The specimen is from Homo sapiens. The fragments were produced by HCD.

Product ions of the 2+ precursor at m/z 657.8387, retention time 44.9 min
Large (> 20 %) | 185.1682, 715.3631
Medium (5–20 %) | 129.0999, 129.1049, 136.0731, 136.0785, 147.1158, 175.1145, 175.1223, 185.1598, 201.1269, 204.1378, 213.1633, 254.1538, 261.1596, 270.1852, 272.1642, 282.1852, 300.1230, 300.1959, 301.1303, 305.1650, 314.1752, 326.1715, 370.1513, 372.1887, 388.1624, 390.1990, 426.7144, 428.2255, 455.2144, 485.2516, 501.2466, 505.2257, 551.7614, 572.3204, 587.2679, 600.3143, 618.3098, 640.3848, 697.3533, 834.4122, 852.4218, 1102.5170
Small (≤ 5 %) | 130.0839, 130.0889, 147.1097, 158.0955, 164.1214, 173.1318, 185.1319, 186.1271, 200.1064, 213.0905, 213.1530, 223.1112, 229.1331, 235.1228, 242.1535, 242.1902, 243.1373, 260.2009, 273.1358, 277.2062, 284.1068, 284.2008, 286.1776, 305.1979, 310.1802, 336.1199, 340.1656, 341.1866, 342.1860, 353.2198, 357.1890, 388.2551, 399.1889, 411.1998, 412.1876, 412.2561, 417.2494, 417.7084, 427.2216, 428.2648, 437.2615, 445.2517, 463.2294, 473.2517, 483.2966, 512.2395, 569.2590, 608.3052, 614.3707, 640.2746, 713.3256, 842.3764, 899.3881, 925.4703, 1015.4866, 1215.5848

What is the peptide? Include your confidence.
{"VLSYHPLDEGGK": "99%"}

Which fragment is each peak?
- 130.08: y1-NH3
- 273.14: internal YH-CO
- 282.19: b3-H2O
- 300.20: b3
- 301.13: internal YH
- 326.17: internal PLD
- 370.15: internal SYH-H2O
- 372.19: y4-H2O
- 388.16: internal SYH
- 390.20: y4
- 417.71: y8-H2O++
- 426.71: y8++
- 455.21: internal PLDE
- 463.23: internal HPLD
- 501.25: internal LSYH
- 505.23: y5
- 512.24: internal PLDEG
- 551.76: y10++
- 569.26: internal PLDEGG
- 572.32: a5
- 600.31: b5
- 608.31: y11++
- 618.31: y6
- 715.36: y7
- 834.41: y8-H2O
- 852.42: y8
- 925.47: b8
- 1015.49: y9
- 1102.52: y10

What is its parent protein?
Neural cell adhesion molecule L1 (L1CAM, P32004), residues 952 to 963.